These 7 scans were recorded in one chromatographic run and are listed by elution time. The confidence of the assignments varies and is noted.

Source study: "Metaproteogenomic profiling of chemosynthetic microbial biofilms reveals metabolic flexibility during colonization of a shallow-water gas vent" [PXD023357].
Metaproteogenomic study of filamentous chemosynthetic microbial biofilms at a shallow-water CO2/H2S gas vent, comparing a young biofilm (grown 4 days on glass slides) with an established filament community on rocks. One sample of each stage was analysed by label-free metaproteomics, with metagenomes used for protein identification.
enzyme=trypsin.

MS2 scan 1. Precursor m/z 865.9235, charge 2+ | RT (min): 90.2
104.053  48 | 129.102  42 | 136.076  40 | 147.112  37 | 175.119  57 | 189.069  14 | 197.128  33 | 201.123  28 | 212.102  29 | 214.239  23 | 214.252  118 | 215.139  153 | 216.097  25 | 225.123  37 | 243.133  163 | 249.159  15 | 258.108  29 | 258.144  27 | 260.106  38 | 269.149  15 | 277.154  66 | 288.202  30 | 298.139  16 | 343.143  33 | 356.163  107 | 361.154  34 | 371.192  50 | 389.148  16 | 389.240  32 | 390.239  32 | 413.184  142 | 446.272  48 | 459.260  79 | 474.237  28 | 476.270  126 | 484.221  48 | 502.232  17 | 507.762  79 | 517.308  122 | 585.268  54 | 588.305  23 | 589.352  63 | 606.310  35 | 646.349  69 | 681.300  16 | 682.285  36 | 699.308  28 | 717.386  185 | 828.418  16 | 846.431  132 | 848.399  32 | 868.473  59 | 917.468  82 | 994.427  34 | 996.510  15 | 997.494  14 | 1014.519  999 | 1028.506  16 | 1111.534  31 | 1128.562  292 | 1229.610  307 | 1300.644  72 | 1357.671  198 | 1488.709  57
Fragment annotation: no assignments
Possible peptides: none found
Measured neutral mass: 1729.832 Da

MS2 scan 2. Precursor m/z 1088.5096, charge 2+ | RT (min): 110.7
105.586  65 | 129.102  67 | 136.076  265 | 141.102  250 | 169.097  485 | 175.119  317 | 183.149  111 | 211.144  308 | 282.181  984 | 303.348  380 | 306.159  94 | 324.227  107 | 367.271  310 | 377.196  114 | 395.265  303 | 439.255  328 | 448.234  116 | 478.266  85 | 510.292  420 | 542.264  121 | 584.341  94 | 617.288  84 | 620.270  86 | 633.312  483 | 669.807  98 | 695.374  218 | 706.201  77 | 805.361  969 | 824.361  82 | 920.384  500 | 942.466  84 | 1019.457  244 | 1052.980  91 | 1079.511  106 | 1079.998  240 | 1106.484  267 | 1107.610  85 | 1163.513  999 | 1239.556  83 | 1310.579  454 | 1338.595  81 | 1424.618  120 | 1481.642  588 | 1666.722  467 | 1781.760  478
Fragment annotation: no assignments
Possible peptides: no confident match
Measured neutral mass: 2175.005 Da

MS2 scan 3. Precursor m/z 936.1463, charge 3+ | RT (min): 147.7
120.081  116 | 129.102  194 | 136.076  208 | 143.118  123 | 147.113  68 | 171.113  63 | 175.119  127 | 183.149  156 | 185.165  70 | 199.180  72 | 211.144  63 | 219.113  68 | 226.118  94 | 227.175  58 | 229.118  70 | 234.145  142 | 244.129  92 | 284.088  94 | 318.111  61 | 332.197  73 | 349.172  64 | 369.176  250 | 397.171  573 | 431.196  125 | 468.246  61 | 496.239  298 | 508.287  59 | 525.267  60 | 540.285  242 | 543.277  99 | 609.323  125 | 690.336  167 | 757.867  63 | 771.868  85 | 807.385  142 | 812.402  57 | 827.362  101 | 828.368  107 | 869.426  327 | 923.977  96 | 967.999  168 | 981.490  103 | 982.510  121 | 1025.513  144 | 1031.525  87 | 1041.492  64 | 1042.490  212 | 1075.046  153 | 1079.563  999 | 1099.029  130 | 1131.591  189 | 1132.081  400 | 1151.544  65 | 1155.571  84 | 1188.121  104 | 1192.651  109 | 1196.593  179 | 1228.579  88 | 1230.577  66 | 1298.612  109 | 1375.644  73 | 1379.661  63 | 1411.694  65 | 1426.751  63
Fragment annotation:
y1 +R: 175.119
y4 +VAY: 508.287
y17++: 967.999
y18++ +D: 1025.513
y19++ +V: 1075.046
y20++ +L: 1131.591
y21++ +L: 1188.121
b2 +ID: 229.118
b4 +MA: 431.196
Imm-Y: 136.076
Possible peptides:
1. IDMALLVDGLQSEREQGITIDVAYR selected as M+1 (0.90)
Calculated monoisotopic mass: 2804.4378 Da; Measured neutral mass: 2805.417 Da (M+1 peak); Residues whose order the peaks leave open: I1-D2, M3-A4, G9-D21, V22-Y24

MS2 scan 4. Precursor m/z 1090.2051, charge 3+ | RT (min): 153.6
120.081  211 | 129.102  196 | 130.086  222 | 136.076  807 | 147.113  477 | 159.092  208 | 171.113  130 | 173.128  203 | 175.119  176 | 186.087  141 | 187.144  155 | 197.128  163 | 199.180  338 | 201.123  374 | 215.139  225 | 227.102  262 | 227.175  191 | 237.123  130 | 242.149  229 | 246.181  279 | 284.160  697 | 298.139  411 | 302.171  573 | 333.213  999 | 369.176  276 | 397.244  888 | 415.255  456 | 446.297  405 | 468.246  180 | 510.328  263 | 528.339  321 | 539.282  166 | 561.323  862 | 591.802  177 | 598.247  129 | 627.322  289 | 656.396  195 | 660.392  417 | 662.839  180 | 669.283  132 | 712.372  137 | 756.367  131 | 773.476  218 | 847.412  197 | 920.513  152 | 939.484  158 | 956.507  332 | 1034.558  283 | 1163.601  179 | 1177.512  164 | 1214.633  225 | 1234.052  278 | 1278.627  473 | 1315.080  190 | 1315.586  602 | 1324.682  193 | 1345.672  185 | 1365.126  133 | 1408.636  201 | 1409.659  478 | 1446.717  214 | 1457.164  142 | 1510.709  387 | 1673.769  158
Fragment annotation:
y1 +K: 147.113
y2 +V: 246.181
b2 +SL: 201.123
b3 +T: 302.171
b4 +I: 415.255
b5 +L: 528.339
b6 +Q: 656.396
b9 +DAN: 956.507
b13: 1324.682
y1-H2O: 129.102
y1-NH3: 130.086
b3-H2O: 284.160
b4-H2O: 397.244
b5-H2O: 510.328
b9-NH3: 939.484
a2: 173.128
internal-AAV: 242.149
internal-PEA: 298.139
internal-PEAA: 369.176
internal-PEAAV: 468.246
internal-PEAAVA: 539.282
Imm-F: 120.081
Possible peptides:
1. SLTILQDANPEAAVATFTMDEN[Deamidated]TVIDLM[Oxidation]VK selected as M+1 (0.70)
2. SLTILQDANPEAAVATFTM[Oxidation]DENTVIDLMVK selected as M+2 (0.15)
3. anything else (0.15)
Measured neutral mass: 3267.593 Da (M+1 peak)

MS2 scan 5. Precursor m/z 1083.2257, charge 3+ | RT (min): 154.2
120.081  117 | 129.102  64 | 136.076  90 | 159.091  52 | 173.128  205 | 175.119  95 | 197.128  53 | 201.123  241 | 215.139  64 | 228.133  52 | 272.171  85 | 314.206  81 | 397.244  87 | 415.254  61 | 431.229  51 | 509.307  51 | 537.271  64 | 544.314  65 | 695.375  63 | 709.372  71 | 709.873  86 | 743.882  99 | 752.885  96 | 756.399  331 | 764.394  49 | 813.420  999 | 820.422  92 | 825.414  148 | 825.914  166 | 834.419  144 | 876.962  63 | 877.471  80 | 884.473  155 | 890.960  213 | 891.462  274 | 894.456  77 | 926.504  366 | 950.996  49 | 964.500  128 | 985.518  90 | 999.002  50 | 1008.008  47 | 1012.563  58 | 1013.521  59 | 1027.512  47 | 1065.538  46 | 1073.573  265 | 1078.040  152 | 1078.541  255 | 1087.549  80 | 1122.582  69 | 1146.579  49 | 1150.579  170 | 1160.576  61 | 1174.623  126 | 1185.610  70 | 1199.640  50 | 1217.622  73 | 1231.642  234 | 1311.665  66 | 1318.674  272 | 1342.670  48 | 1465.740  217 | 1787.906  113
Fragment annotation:
y1 +R: 175.119
y2 +P: 272.171
y7: 756.399
y8 +G: 813.420
y9 +I: 926.504
y10 +F: 1073.573
y11 +T: 1174.623
y12 +G: 1231.642
y13 +S: 1318.674
y14 +F: 1465.740
y22++: 1185.610
y24++ +WQ: 1342.670
b2 +SL: 201.123
b3 +I: 314.206
b4 +T: 415.254
b8: 1013.521
b9 +H: 1150.579
b12++ +PGL: 709.372
b13++ +S: 752.885
b14++ +Y: 834.419
b15++ +L: 890.960
b16++ +F: 964.500
b17++ +S: 1008.008
b20++ +GTF: 1160.576
b4-H2O: 397.244
b5-H2O: 544.314
b13-H2O++: 743.882
b14-H2O++: 825.414
b17-H2O++: 999.002
b18-H2O++: 1027.512
b19-H2O++: 1078.040
b19-NH3++: 1078.541
a2: 173.128
a8: 985.518
a9: 1122.582
internal-IT-H2O: 197.128
internal-IT: 215.139
Imm-F: 120.081
Imm-Y: 136.076
Imm-W: 159.091
b12++ isotope: 709.873
b14-H2O++ isotope: 825.914
b15++ isotope: 891.462
Possible peptides:
1. SLITFWQHHPGLSYLFSGTFIGPTSQAPR selected as M+2 (0.99)
Calculated monoisotopic mass: 3244.6458 Da; Measured neutral mass: 3246.655 Da (M+2 peak); Residues whose order the peaks leave open: S1-L2, W6-Q7, P10-L12, P23-A27

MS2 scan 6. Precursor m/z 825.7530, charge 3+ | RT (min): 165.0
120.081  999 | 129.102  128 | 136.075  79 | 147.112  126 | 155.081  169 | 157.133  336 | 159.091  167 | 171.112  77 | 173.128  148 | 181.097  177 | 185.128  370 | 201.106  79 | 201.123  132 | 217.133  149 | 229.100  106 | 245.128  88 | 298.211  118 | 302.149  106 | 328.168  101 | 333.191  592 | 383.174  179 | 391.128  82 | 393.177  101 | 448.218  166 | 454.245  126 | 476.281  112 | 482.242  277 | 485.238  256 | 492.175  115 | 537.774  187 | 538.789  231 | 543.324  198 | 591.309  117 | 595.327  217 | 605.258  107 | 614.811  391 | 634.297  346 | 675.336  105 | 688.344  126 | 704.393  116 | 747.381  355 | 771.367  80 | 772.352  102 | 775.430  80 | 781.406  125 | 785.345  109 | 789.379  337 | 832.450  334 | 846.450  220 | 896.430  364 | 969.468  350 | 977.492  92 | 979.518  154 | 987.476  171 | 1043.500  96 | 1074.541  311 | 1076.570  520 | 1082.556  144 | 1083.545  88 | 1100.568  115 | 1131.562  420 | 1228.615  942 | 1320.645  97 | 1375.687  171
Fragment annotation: no assignments
Possible peptides: none found
Measured neutral mass: 2474.237 Da

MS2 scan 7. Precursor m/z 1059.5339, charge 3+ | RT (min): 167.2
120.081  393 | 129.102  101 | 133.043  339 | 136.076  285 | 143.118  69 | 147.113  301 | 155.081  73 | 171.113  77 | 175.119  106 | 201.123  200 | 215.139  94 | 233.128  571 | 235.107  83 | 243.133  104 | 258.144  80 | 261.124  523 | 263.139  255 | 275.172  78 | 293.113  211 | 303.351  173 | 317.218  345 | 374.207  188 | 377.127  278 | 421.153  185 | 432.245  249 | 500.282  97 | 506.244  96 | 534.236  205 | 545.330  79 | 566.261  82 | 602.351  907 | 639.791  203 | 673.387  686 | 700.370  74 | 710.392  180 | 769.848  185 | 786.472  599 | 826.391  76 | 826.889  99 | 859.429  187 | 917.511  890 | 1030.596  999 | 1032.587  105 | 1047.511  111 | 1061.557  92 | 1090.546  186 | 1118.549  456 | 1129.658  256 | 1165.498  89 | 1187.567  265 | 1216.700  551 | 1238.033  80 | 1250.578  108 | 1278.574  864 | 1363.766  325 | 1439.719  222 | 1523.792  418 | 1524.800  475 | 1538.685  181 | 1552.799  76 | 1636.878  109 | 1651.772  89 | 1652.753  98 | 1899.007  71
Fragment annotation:
y1 +K: 147.113
y3 +GI: 317.218
y4 +D: 432.245
y5 +L: 545.330
y6 +G: 602.351
y7 +A: 673.387
y8 +L: 786.472
y9 +M: 917.511
y10 +L: 1030.596
y11 +V: 1129.658
y12 +S: 1216.700
y13 +F: 1363.766
y14 +C[Carbamidomethyl]: 1523.792
y15 +L: 1636.878
b2 +IE: 243.133
b4 +TR: 500.282
b7 +FPD: 859.429
b9 +ST: 1047.511
b10 +A: 1118.549
b11 +C[Carbamidomethyl]: 1278.574
b11++: 639.791
b13 +PY: 1538.685
b13++: 769.848
b14 +L: 1651.772
b14++: 826.391
y1-H2O: 129.102
a2: 215.139
a10: 1090.546
a11: 1250.578
internal-GL-CO: 143.118
internal-GL: 171.113
internal-PY-CO: 233.128
internal-FS: 235.107
internal-PY: 261.124
internal-PYL: 374.207
internal-C[Carbamidomethyl]PY: 421.153
internal-C[Carbamidomethyl]PYL: 534.236
Imm-F: 120.081
Imm-C(cam): 133.043
Imm-Y: 136.076
b14++ isotope: 826.889
y14 isotope: 1524.800
Possible peptides:
1. IETRFPDSTAC[Carbamidomethyl]PYLC[Carbamidomethyl]FSVLMLAGLDGIK selected as M+2 (0.99)
Calculated monoisotopic mass: 3173.5600 Da; Measured neutral mass: 3175.580 Da (M+2 peak); Residues whose order the peaks leave open: I1-E2, T3-R4, F5-D7, S8-T9, P12-Y13, G26-I27